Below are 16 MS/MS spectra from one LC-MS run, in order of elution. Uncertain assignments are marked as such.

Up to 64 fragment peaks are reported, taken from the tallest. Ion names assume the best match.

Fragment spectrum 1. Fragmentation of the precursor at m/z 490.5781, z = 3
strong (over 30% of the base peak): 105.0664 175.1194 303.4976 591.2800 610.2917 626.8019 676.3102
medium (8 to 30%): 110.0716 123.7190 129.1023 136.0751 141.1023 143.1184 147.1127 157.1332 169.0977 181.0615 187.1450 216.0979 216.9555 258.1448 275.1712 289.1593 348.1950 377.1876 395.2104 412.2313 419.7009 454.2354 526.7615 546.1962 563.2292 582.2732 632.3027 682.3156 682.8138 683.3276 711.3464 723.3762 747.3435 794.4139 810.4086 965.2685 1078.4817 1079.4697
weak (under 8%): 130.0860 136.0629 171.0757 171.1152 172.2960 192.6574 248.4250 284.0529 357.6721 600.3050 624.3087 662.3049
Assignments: 610.2917 b6, 676.3102 y5, 591.2800 y10-NH3++, 110.0716 imm H, 563.2292 y4, 747.3435 y6, 412.2313 y3, 546.1962 y4-NH3, 723.3762 b7, 275.1712 y2, 147.1127 y1, 129.1023 y1-H2O, 258.1448 y2-NH3, 143.1184 a2, 794.4139 b8, 395.2104 y3-NH3, 662.3049 b12++, 171.1152 b2, 130.0860 y1-NH3
Peptide: VATHSNIALC[+47.9847]HQK, 40%

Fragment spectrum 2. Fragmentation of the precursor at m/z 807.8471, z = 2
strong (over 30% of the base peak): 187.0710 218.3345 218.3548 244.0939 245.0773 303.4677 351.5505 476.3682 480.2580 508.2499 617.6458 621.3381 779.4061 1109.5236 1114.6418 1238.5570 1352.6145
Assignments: 621.3381 b5, 1109.5236 b11, 1238.5570 b12, 245.0773 y2-H2O, 244.0939 internal-GGE, 187.0710 internal-GE, 1352.6145 b14, 508.2499 b4, 779.4061 b7, 480.2580 a4
Peptide: IQEHIGTSGGEEGGED, 90%
Mods: none

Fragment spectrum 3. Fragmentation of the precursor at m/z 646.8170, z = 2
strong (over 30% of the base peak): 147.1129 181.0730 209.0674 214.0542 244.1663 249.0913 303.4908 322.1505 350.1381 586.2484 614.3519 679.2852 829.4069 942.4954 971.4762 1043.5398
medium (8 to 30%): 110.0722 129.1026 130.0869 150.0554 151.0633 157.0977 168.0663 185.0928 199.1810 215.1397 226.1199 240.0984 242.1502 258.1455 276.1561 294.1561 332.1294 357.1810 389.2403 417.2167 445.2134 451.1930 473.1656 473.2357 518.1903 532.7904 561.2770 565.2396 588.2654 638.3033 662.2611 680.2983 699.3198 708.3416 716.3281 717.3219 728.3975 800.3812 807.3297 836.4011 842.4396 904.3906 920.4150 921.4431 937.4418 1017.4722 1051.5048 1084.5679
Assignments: 244.1663 y2, 829.4069 y7, 249.0913 b2, 1043.5398 y9, 942.4954 y8, 147.1129 y1, 350.1381 b3, 716.3281 y6, 332.1294 b3-H2O, 129.1026 y1-H2O, 130.0869 y1-NH3, 445.2134 b4-H2O, 473.1656 internal-QDND, 588.2654 y5, 185.0928 b2-CH4SO, 473.2357 y4, 357.1810 internal-LQD
Peptide: TM[+15.9949]TILQDNDPK with an M+1 precursor, 99%
Mods: oxidation on M2

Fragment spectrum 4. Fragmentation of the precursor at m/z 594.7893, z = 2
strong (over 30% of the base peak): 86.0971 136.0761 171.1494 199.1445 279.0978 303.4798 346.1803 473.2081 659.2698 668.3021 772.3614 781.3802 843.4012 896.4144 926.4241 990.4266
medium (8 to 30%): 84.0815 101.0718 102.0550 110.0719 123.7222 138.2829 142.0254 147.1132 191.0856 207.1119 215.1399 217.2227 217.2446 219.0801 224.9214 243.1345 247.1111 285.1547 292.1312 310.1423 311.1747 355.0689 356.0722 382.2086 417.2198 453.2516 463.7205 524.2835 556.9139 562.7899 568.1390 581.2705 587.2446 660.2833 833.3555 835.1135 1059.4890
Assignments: 136.0761 imm Y, 843.4012 y7, 171.1494 a2, 659.2698 y5, 772.3614 y6, 990.4266 y8, 473.2081 y3, 199.1445 b2, 86.0971 imm L/I, 346.1803 b3, 147.1132 y1, 310.1423 y2, 84.0815 imm K-NH3, 191.0856 internal-M[+15.9949]A-CO, 417.2198 b4, 292.1312 y2-H2O, 247.1111 internal-VM[+15.9949], 219.0801 internal-M[+15.9949]A, 562.7899 precursor-CH4SO++, 102.0550 imm E
Peptide: VVM[+15.9949]ALGEYM[+31.9898]K, 90%
Mods: oxidation on M3 and dioxidation on M9

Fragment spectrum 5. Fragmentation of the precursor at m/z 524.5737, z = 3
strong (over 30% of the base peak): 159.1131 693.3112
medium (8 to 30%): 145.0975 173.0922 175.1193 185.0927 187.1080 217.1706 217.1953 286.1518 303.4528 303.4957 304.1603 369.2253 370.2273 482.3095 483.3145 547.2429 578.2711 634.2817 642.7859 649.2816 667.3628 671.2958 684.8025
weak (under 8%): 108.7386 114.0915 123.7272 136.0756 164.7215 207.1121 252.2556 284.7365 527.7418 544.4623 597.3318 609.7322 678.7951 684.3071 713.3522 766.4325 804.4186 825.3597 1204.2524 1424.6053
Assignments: 159.1131 a2, 693.3112 y12++, 175.1193 y1, 634.2817 y5, 187.1080 b2, 578.2711 y10++, 304.1603 y2, 684.8025 y12-NH3++, 642.7859 y11++, 547.2429 y4, 286.1518 y2-H2O, 825.3597 b8, 527.7418 y9++, 684.3071 y12-H2O++
Peptide: SVTETGVELSNEER + a sodium ion in place of a proton (+21.982 Da) (site open), 90%

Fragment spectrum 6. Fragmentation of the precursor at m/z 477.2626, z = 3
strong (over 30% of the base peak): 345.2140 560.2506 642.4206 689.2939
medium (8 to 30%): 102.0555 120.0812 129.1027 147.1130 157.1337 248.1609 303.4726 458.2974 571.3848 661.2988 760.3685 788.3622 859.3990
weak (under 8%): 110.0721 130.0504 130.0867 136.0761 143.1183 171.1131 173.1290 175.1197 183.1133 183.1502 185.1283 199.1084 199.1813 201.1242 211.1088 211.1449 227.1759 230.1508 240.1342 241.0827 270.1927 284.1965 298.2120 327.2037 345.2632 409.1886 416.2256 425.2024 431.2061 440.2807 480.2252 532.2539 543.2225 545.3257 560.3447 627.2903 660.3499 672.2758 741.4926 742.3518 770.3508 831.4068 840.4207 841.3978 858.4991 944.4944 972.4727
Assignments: 689.2939 b5, 345.2140 y3, 642.4206 y6, 560.2506 b4, 788.3622 b6, 458.2974 y4, 661.2988 a5, 571.3848 y5, 859.3990 b7, 102.0555 imm E, 147.1130 y1, 157.1337 internal-AI-CO, 248.1609 y2, 760.3685 a6, 129.1027 y1-H2O, 327.2037 y3-H2O, 431.2061 b3, 532.2539 a4, 171.1131 internal-VA, 199.1084 internal-PT, 185.1283 internal-AI, 741.4926 y7, 130.0867 y1-NH3, 199.1813 internal-II-CO, 831.4068 a7, 270.1927 b2, 143.1183 internal-VA-CO, 227.1759 internal-II, 211.1449 internal-IP, 284.1965 internal-VAI, 298.2120 internal-AII, 770.3508 b6-H2O, 183.1502 internal-IP-CO, 230.1508 y2-H2O, 543.2225 b4-NH3
Peptide: RIC[+58.0055]EEVAIIPTK, 90%

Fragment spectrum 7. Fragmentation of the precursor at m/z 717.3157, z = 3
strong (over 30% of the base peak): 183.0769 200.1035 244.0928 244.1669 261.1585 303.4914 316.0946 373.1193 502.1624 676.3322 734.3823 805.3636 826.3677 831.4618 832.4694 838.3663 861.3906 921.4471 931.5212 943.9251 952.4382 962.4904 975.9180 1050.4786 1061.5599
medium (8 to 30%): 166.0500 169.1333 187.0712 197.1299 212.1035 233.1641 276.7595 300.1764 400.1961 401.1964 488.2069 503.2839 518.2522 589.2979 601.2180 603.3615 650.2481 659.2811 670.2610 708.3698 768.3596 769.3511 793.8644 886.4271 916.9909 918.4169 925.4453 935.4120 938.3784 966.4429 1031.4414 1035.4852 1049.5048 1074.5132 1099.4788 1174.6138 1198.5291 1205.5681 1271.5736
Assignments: 975.9180 y17++, 676.3322 y6, 943.9251 y17-CH4SO++, 952.4382 y8, 200.1035 b2, 183.0769 b2-NH3, 805.3636 y7, 861.3906 y15++, 1099.4788 y9, 1031.4414 y18-NH3++, 589.2979 y5, 938.3784 b9, 518.2522 y4, 935.4120 y8-NH3, 918.4169 y16++
Peptide: AQDNADTVTIM[+15.9949]FESANQEK with a sodium ion in place of a proton (+21.982 Da); the site is not settled, 90%

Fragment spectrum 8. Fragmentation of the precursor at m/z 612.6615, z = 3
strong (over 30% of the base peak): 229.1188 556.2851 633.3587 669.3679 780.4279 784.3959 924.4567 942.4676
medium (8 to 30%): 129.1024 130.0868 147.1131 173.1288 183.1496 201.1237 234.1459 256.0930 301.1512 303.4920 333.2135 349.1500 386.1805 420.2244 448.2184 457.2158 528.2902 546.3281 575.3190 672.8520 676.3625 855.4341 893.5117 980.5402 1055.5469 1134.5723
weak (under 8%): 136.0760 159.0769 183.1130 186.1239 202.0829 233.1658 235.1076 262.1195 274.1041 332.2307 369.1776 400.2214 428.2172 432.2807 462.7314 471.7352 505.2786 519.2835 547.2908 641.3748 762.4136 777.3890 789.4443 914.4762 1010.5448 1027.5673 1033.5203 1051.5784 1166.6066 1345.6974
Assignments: 780.4279 y7, 556.2851 b5, 784.3959 b7, 924.4567 b9-H2O, 633.3587 y6, 669.3679 b6, 942.4676 b9, 229.1188 internal-ID, 457.2158 b4, 893.5117 y8, 234.1459 y2, 855.4341 b8, 333.2135 y3, 1055.5469 b10, 980.5402 y9, 256.0930 internal-DAS-H2O, 448.2184 internal-FSNV, 201.1237 internal-SL, 386.1805 b3, 301.1512 internal-SNV, 528.2902 a5, 129.1024 y1-H2O, 173.1288 internal-SL-CO, 349.1500 internal-FSN, 147.1131 y1, 546.3281 y5, 130.0868 y1-NH3, 235.1076 internal-FS, 641.3748 a6, 183.1130 internal-SL-H2O, 159.0769 internal-AS, 914.4762 a9, 1051.5784 y10, 1166.6066 y11, 432.2807 y4, 462.7314 b9-H2O++, 762.4136 y7-H2O, 202.0829 internal-SN, 400.2214 internal-SNVV, 428.2172 b8++, 274.1041 internal-DAS, 471.7352 b9++
Peptide: RNDAVIDASLFSNVVSK with an M+1 precursor, 99%
Mods: none

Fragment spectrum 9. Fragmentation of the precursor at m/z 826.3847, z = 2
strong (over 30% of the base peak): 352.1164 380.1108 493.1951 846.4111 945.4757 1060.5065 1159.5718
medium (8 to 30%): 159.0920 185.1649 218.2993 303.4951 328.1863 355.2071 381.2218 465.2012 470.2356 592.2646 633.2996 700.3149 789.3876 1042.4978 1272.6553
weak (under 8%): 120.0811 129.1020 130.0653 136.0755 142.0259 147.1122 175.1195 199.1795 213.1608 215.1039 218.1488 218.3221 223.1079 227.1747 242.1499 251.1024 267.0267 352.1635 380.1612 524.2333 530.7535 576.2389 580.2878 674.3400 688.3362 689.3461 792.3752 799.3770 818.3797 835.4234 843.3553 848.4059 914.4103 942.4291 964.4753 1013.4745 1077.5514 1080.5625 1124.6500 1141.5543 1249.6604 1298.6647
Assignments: 380.1108 b3, 1060.5065 y10, 846.4111 y8, 1159.5718 y11, 352.1164 a3, 493.1951 b4, 945.4757 y9, 633.2996 y5, 465.2012 a4, 355.2071 y3, 328.1863 internal-IVD, 789.3876 y7, 592.2646 b5, 185.1649 internal-IV-CO, 1042.4978 y10-H2O, 1272.6553 y12, 470.2356 y4, 213.1608 internal-IV, 136.0755 imm Y, 129.1020 y1-H2O, 147.1122 y1, 227.1747 internal-II, 580.2878 y11++, 1141.5543 y11-H2O, 215.1039 internal-VD, 199.1795 internal-II-CO, 218.1488 y2, 530.7535 y10++, 267.0267 b2
Peptide: C[+47.9847]DIIVDVGGVYDHAK, 40%

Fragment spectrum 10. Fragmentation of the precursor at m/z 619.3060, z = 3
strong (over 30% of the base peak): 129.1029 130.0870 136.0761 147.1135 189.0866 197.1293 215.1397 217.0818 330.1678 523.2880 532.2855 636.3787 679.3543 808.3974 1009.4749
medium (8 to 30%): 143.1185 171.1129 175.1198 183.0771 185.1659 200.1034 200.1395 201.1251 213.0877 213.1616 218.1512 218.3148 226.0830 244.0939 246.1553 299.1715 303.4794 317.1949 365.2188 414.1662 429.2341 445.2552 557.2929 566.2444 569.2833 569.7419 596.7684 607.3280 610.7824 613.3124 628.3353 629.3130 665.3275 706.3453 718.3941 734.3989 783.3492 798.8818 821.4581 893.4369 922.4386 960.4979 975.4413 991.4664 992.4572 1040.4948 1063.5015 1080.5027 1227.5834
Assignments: 532.2855 y5, 679.3543 y6, 217.0818 b2, 330.1678 b3, 1009.4749 y9, 189.0866 a2, 808.3974 y7, 171.1129 internal-VA, 175.1198 y1, 143.1185 internal-VA-CO, 185.1659 internal-LV-CO, 992.4572 y9-NH3, 317.1949 y3, 922.4386 y8, 445.2552 y4, 200.1034 internal-AQ, 1080.5027 y10, 429.2341 b4, 244.0939 internal-NE, 213.1616 internal-LV, 991.4664 y9-H2O, 628.3353 b6, 1227.5834 y11, 226.0830 internal-NE-H2O, 246.1553 y2, 299.1715 internal-VAQ
Peptide: SELVAQFASNEFSQAAR with an M+1 precursor, 99%
Mods: none

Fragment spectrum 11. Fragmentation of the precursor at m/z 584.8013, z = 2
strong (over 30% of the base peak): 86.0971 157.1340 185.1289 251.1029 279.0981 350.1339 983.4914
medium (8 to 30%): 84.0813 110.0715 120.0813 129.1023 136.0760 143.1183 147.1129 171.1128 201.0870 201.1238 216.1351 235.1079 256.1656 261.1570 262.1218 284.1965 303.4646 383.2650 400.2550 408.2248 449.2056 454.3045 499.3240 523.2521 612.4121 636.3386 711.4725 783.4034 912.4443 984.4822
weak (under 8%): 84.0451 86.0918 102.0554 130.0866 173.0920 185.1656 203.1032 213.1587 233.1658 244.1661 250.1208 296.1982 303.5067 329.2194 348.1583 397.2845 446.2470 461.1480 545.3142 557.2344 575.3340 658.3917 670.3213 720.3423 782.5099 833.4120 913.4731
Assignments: 86.0971 imm L/I, 157.1340 a2, 185.1289 b2, 983.4914 y8, 120.0813 imm F, 783.4034 y6, 523.2521 y4, 912.4443 y7, 636.3386 y5, 129.1023 y1-H2O, 261.1570 y2, 147.1129 y1, 408.2248 y3, 256.1656 b3, 84.0813 imm K-NH3, 84.0451 imm E-H2O, 130.0866 y1-NH3, 348.1583 internal-AEF, 102.0554 imm E
Peptide: ALAEFLDFNK with an M+1 precursor, 90%
Mods: none

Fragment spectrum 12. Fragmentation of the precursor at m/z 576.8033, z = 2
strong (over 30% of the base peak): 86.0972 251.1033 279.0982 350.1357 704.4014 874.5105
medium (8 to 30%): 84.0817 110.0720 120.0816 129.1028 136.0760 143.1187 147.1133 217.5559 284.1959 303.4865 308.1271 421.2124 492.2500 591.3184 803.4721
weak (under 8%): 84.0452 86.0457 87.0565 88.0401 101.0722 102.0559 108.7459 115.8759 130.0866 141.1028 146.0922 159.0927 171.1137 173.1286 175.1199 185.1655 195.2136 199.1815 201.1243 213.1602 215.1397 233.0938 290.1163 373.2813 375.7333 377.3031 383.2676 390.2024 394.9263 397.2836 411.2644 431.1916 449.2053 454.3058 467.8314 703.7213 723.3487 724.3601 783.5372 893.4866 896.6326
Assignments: 251.1033 a2, 86.0972 imm L/I, 279.0982 b2, 704.4014 y6, 350.1357 b3, 874.5105 y8, 803.4721 y7, 492.2500 y4, 136.0760 imm Y, 591.3184 y5, 308.1271 y2, 421.2124 y3, 284.1959 internal-AVL, 147.1133 y1, 143.1187 internal-AV-CO, 84.0817 imm K-NH3, 129.1028 y1-H2O, 130.0866 y1-NH3, 383.2676 internal-AVLV, 185.1655 internal-VL-CO, 449.2053 b4, 213.1602 internal-VL, 397.2836 internal-LVAL, 171.1137 internal-AV, 290.1163 y2-H2O, 431.1916 b4-H2O, 88.0401 a1
Peptide: DYAVLVALC[+58.0055]K, 90%

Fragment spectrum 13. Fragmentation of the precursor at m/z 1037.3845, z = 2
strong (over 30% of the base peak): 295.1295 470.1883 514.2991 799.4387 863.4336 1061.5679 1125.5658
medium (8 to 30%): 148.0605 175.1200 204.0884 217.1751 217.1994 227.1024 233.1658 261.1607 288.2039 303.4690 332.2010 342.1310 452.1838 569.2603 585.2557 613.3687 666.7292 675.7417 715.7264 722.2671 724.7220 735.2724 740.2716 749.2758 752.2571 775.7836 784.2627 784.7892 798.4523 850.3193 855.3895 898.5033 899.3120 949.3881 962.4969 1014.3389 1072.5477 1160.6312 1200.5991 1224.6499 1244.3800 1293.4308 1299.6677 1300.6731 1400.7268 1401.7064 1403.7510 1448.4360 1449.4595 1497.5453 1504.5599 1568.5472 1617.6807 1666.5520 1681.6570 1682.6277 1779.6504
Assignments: 295.1295 y2, 1568.5472 b14-H3PO4, 749.2758 b13-H3PO4++, 784.7892 b14-H3PO4++, 1448.4360 b12, 675.7417 b12-H3PO4++, 1681.6570 b15-H3PO4, 1244.3800 b10, 585.2557 b5-H3PO4, 148.0605 y1, 1497.5453 b13-H3PO4, 752.2571 b6-H2O, 1779.6504 b15, 1666.5520 b14, 1014.3389 b8, 899.3120 b7, 724.7220 b12++, 715.7264 b12-H2O++, 1293.4308 b11-H3PO4
Peptide: KEES[+79.9663]ESEDDDM[+15.9949]GFALFE, 75%; else KEESES[+79.9663]EDDDM[+15.9949]GFALFE, 15%

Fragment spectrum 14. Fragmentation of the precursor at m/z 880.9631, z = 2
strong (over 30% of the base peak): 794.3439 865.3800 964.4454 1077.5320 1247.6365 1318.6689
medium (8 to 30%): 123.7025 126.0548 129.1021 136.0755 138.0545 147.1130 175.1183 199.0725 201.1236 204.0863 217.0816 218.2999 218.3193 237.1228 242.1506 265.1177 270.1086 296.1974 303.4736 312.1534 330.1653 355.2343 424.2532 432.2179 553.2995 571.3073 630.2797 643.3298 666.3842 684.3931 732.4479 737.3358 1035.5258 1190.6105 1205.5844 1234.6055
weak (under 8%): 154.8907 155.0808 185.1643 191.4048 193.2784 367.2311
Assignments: 1077.5320 y9, 1247.6365 y11, 964.4454 y8, 1318.6689 y12, 865.3800 y7, 794.3439 y6, 312.1534 b3-H2O, 330.1653 b3, 1190.6105 y10, 432.2179 y3, 175.1183 y1, 553.2995 b6-H2O, 571.3073 b6, 666.3842 b7-H2O, 355.2343 internal-LLAG, 242.1506 internal-LAG, 684.3931 b7, 217.0816 b2, 199.0725 b2-H2O, 201.1236 internal-SL
Peptide: ESLLAGIIVAGW[+3.9949]DEQR, 85%
Mods: oxidation to kynurenine on W12

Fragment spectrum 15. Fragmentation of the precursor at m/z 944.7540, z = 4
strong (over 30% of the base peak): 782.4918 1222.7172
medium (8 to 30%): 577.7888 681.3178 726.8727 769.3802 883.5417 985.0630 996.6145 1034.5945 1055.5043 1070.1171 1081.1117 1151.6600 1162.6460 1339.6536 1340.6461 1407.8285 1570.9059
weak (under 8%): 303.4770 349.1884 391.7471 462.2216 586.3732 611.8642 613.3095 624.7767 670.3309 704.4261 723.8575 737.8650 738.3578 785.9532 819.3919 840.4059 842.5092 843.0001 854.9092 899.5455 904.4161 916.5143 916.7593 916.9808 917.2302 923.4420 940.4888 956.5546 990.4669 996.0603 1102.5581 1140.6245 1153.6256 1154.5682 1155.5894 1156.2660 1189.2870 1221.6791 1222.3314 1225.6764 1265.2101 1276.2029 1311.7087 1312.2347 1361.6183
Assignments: -
Peptide: not identified

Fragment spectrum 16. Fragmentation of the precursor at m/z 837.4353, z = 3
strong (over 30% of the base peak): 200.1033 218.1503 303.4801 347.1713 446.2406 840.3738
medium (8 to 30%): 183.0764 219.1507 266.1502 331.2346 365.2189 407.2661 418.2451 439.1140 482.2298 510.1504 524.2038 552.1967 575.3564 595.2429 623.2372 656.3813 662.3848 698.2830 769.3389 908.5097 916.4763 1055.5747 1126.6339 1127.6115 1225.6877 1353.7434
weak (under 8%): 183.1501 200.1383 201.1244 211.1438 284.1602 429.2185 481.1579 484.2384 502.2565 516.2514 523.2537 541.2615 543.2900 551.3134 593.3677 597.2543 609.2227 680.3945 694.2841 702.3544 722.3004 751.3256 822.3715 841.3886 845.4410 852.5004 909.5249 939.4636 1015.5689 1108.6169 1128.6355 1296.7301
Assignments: 347.1713 b3, 200.1033 b2, 218.1503 y2, 446.2406 b4, 840.3738 y8, 769.3389 y7, 183.0764 b2-NH3, 418.2451 a4, 656.3813 b6, 331.2346 y3, 482.2298 y4, 407.2661 internal-VPLP, 439.1140 internal-ATDC[+47.9847], 266.1502 internal-PVS-H2O, 1353.7434 b13, 593.3677 internal-PLPVSV, 822.3715 y8-H2O, 852.5004 b8, 429.2185 b4-NH3, 597.2543 y5, 284.1602 internal-PVS, 201.1244 y2-NH3, 481.1579 internal-TDC[+47.9847]I, 211.1438 internal-PL, 751.3256 y7-H2O, 200.1383 y2-H2O, 183.1501 internal-PL-CO, 1108.6169 b11-NH3, 543.2900 b5
Peptide: AQFVPLPVSVSVEFAVAATDC[+47.9847]IAK, 40%

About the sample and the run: Derived from Drosophila melanogaster. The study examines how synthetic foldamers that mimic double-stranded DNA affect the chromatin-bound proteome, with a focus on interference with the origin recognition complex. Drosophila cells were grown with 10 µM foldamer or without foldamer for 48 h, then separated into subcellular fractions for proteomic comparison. Cells were separated with a subcellular protein fractionation kit with an adapted MNase step, then digested by iST with SP3. Peptides were run on nanoLC C18 with a 50-min gradient and DDA on a Q Exactive HF or Orbitrap Exploris 480. The sample: material: cultured cells; medium: Schneider's Drosophila medium; time: 48 h. Protease used: trypsin. Precursors were fragmented using HCD; instrument: Q Exactive HF.